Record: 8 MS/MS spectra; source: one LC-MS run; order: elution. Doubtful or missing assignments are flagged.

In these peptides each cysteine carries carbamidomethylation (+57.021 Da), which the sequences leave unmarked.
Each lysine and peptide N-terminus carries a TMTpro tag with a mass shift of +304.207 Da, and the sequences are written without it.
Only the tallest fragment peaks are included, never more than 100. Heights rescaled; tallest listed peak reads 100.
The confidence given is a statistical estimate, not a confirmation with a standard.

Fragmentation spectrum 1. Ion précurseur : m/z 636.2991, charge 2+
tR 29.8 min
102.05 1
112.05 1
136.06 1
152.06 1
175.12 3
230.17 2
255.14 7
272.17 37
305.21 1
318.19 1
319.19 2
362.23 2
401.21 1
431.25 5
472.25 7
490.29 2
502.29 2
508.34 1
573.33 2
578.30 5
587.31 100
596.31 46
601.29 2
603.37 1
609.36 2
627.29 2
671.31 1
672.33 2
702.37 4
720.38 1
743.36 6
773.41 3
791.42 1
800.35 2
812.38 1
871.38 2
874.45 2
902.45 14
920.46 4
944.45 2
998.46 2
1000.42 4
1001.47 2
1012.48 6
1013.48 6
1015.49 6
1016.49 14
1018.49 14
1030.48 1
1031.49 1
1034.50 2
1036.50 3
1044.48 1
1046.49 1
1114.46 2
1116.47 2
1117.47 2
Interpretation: GS[Phospho]AAEAEPR (confidence 99%)
Chemical formula: C43[13C]7H84N13[15N]2O21P
Theoretical neutral mass: 1270.5879 Da
Error: -3.4 ppm
Matched intensity: 60%
Observed mass: 1270.584 Da
Labelled peaks:
587.31  precursor-H3PO4++
272.17  y2+
902.45  b7-H3PO4+
472.25  y4+
255.14  y2-NH3+
743.36  y7+
431.25  b2-H3PO4+
1000.42  b7+
702.37  b5-H3PO4+
773.41  b6-H3PO4+
175.12  y1+
362.23  b1+
800.35  b5+
502.29  b3-H3PO4+
627.29  precursor-H2O++
672.33  y6+
871.38  b6+
601.29  y5+
573.33  b4-H3PO4+
671.31  b4+
102.05  immonium E
401.21  y3+
812.38  y8-H3PO4+
305.21  tag ion

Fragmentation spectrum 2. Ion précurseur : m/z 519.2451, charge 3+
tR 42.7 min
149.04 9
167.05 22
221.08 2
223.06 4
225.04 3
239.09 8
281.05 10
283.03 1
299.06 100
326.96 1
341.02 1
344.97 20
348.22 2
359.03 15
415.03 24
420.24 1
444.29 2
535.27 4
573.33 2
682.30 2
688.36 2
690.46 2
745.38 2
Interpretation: DDM[Oxidation]EGDEAVVR (confidence 90%)
Chemical formula: C56[13C]7H103N15[15N]2O26S
Theoretical neutral mass: 1554.7156 Da
Error: -1.4 ppm
Matched intensity: 6%
Observed mass: 1554.713 Da
Labelled peaks:
535.27  b2+
745.38  y7+
573.33  y5+
444.29  y4+
682.30  b3+
688.36  y6+
420.24  b1+

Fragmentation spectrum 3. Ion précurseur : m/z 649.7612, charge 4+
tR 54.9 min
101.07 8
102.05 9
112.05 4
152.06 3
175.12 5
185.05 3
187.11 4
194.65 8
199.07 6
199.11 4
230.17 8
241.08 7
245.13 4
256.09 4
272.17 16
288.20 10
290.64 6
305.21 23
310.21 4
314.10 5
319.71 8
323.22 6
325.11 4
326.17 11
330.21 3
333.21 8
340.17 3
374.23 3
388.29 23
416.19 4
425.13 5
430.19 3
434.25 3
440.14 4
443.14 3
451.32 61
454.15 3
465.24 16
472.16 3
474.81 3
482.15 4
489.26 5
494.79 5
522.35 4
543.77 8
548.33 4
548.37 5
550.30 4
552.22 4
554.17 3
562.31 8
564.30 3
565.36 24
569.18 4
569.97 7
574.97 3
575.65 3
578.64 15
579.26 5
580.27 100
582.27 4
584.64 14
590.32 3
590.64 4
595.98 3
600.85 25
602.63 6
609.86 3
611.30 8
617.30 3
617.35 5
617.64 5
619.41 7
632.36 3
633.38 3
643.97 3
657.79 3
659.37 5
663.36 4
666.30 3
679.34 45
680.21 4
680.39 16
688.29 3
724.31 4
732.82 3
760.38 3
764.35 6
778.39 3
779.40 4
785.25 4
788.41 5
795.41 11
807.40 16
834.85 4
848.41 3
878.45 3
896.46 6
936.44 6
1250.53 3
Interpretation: CDVQEDS[Phospho]EGS[Phospho]ETDDNK (confidence 90%)
Chemical formula: C84[13C]14H158N22[15N]4O49P2S
Theoretical neutral mass: 2595.0218 Da
Error: -2.3 ppm
Matched intensity: 45%
Observed mass: 2595.016 Da
Labelled peaks:
580.27  b2+
451.32  y1+
679.34  b3+
565.36  y2+
305.21  tag ion
807.40  b4+
465.24  b1+
680.39  y3+
795.41  y4+
102.05  immonium E
101.07  immonium Q
936.44  b5+
896.46  y5+
663.36  y3-NH3+
548.33  y2-NH3+
779.40  a4+
778.39  y4-NH3+
878.45  y5-H2O+

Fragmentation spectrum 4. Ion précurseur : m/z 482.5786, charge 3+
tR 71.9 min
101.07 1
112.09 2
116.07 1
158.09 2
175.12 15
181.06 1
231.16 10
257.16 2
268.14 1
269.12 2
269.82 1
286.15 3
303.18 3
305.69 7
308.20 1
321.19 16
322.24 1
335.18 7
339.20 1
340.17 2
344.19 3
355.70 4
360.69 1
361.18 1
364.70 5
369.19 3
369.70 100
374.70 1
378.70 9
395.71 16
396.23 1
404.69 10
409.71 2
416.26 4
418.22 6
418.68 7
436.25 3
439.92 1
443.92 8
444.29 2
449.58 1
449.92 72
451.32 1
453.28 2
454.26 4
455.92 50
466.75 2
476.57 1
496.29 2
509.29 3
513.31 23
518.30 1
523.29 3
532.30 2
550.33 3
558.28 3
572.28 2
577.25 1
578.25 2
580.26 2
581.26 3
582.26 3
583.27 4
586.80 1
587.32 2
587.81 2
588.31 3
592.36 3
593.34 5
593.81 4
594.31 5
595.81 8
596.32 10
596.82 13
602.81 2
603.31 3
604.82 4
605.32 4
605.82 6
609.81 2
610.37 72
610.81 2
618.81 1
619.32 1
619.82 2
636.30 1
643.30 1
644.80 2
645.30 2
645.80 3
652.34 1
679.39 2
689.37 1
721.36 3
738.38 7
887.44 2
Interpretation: MRSS[Phospho]SLPGAR (confidence 50%); or MRSSS[Phospho]LPGAR (confidence 40%)
Positional isomers that this scan does not fully resolve.
Observed mass: 1444.714 Da
Labelled peaks for the leading candidate:
449.92  precursor-H3PO4+++
513.31  y5+
175.12  y1+
378.70  y8-H3PO4++
335.18  y7-H3PO4++
418.68  y8-H2O++
418.22  b5-H3PO4++
303.18  y3+
286.15  y3-NH3+
523.29  b7-H3PO4++
436.25  b1+
592.36  b2+
572.28  b7++
679.39  b3+
587.32  b9-H3PO4++
496.29  y5-NH3+
257.16  y5++
158.09  y1-NH3+
112.09  immonium R-NH3
476.57  precursor-H2O+++
636.30  b9++
339.20  int. LPGA

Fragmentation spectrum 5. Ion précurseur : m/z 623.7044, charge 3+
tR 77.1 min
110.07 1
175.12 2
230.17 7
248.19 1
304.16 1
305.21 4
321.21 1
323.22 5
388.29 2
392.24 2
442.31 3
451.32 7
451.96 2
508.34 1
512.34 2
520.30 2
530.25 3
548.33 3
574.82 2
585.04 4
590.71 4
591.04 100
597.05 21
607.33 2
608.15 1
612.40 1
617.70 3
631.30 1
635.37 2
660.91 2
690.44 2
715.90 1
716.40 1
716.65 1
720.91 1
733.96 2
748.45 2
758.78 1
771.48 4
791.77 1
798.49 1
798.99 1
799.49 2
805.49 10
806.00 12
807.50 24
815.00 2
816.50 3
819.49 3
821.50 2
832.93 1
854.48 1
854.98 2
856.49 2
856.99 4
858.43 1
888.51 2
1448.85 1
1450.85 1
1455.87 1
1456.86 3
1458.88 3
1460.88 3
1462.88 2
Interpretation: SGVSLAS[Phospho]KK (confidence 95%)
Chemical formula: C61[13C]21H145N14[15N]6O25P
Theoretical neutral mass: 1868.0954 Da
Error: -2.2 ppm
Matched intensity: 46%
Observed mass: 1868.091 Da
Labelled peaks:
591.04  precursor-H3PO4+++
451.32  y1+
305.21  tag ion
819.49  b6+
442.31  y2++
617.70  precursor-H2O+++
548.33  b3+
512.34  y4-H3PO4++
748.45  b5+
888.51  b7-H3PO4+
635.37  b4+
392.24  b1+
690.44  y8-H3PO4++
660.91  b8-H3PO4++
612.40  y6-H3PO4++

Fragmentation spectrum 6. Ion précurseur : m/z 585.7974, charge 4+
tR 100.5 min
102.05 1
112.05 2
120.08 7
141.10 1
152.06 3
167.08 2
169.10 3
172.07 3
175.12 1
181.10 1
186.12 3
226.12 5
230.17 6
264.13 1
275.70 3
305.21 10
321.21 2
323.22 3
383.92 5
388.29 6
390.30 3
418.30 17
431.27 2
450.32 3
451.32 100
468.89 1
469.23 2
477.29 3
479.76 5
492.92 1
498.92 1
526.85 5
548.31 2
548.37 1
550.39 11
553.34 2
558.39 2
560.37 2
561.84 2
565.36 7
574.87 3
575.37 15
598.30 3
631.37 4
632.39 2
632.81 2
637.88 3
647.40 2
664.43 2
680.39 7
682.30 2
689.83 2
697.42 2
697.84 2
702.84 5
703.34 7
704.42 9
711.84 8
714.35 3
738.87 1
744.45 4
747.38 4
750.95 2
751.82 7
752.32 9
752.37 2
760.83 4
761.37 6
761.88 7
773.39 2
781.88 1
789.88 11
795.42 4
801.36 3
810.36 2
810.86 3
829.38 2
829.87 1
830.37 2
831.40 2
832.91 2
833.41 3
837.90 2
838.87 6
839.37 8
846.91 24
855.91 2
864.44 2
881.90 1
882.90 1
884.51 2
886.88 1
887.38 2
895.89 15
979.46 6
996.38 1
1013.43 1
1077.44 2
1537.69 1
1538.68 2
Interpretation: LFDDS[Phospho]DERGTVGNVK (confidence 98%)
Chemical formula: C85[13C]14H161N22[15N]4O36P
Theoretical neutral mass: 2339.1656 Da
Error: -2.2 ppm
Matched intensity: 65%
Observed mass: 2339.160 Da
Labelled peaks:
451.32  y1+
846.91  b13-H3PO4++
418.30  b1+
895.89  b13++
789.88  b12-H3PO4++
550.39  y2+
305.21  tag ion
704.42  y4-NH3+
752.32  b10-H2O++ M+1
711.84  b10-H3PO4++
839.37  b12++ M+1
120.08  immonium F
680.39  b3+
761.88  b11-H3PO4++ M+1
565.36  b2+
751.82  b10-H2O++
838.87  b12++
761.37  b11-H3PO4++
979.46  b6-H3PO4+
760.83  b10++
795.42  b4+
172.07  int. GN
275.70  y2++
801.36  b11-H2O++
810.86  b11++ M+1
390.30  a1+
1077.44  b6+
810.36  b11++
864.44  b5-H3PO4+
632.81  b8-H3PO4++
647.40  y3-NH3+
664.43  y3+
887.38  b13-NH3++
886.88  b13-H2O++
102.05  immonium E
829.87  b12-H2O++

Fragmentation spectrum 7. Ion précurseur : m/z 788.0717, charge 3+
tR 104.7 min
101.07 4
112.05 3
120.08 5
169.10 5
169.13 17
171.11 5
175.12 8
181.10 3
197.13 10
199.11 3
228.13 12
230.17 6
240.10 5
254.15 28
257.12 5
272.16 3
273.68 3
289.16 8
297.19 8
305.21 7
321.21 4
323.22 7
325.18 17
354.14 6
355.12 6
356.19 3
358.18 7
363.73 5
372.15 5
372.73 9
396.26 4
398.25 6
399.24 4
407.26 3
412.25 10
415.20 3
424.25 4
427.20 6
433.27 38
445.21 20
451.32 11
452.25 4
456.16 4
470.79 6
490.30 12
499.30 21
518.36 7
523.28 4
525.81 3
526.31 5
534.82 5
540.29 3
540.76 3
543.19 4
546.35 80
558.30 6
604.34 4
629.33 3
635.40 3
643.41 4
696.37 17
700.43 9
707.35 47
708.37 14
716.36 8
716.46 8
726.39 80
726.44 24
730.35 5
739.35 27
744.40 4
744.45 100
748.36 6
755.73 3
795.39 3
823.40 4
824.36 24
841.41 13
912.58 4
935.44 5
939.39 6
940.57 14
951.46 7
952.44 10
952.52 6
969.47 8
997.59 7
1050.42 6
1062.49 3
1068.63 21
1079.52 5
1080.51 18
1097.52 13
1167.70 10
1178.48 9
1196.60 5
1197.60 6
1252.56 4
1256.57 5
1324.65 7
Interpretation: QLPTPVGAVQQDPALSS[Phospho]NR (confidence 95%)
Chemical formula: C92[13C]7H166N27[15N]2O35P
Theoretical neutral mass: 2361.2014 Da
Error: -3.5 ppm
Matched intensity: 64%
Observed mass: 2361.193 Da
Labelled peaks:
744.45  b4+
546.35  b2+
726.39  y7-H3PO4+
433.27  b1+
254.15  int. PVG
824.36  y7+
726.44  b4-H2O+
1068.63  b8+
445.21  y4-H3PO4+
325.18  int. PVGA
169.13  int. PV-CO
940.57  b6+
1097.52  y10-H3PO4+
841.41  y8-H3PO4+
228.13  int. VQ
1167.70  b9+
197.13  int. PV
1178.48  y10-NH3+
289.16  y2+
969.47  y9-H3PO4+
716.46  a4+
175.12  y1+
358.18  y3-H3PO4+
305.21  tag ion
518.36  a2+
997.59  b7+
1324.65  y13-H3PO4+
939.39  y8+
558.30  y5-H3PO4+
1050.42  y9-NH3+
1197.60  y11-H3PO4+ M+1
257.12  int. QQ
1196.60  y11-H3PO4+
372.15  int. QQD
169.10  int. PA
171.11  int. AV
543.19  y4+
523.28  int. PTPVGA
912.58  a6+
643.41  b3+
101.07  immonium Q
424.25  int. PVGAV
452.25  int. PTPVG
456.16  y3+
181.10  int. PT-H2O
199.11  int. PT
272.16  int. ALS
356.19  int. VQQ
629.33  y6-H3PO4+

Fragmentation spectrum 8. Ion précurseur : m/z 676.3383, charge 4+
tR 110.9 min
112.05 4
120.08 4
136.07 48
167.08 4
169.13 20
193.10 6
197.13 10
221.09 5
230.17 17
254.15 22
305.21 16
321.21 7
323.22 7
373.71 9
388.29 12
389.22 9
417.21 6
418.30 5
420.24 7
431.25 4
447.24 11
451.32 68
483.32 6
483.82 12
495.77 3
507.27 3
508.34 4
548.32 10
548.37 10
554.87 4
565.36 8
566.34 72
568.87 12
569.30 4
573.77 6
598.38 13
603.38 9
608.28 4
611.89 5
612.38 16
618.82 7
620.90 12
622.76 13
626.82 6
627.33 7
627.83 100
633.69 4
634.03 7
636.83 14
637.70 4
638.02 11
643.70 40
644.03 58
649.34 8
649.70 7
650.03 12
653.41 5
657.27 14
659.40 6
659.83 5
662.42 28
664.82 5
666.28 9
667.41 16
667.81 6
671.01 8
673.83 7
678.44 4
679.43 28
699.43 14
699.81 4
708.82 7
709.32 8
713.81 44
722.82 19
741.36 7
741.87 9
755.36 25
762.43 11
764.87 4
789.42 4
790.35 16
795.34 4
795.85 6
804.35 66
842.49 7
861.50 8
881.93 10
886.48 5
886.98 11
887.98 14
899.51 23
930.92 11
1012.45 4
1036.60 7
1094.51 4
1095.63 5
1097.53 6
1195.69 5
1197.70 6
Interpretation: SDRGS[Phospho]GQGDSLYPVGYLDK (confidence 80%); or S[Phospho]DRGSGQGDSLYPVGYLDK (confidence 5%)
Positional isomers that this scan does not fully resolve.
Observed mass: 2701.324 Da
Labelled peaks for the leading candidate:
566.34  y2+
451.32  y1+
804.35  b12++
136.07  immonium Y
713.81  b11-H2O++
679.43  y3+
755.36  b12-H3PO4++
899.51  y5+
254.15  int. PVG
169.13  int. PV-CO
722.82  b11++
305.21  tag ion
657.27  b10-H2O++
622.76  b9++
930.92  b15++
881.93  b15-H3PO4++
197.13  int. PV
548.32  y7++
666.28  b10++
673.83  b11-H3PO4++
842.49  y4+
795.85  b12-H2O++ M+1
417.21  int. YPVG
573.77  b9-H3PO4++
193.10  int. GY-CO
1095.63  y7+
221.09  int. GY
795.34  b12-H2O++
1012.45  b16++
789.42  b5-H3PO4+
507.27  b2+

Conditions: Digestion of the proteins employed trypsin. Frag. method: HCD.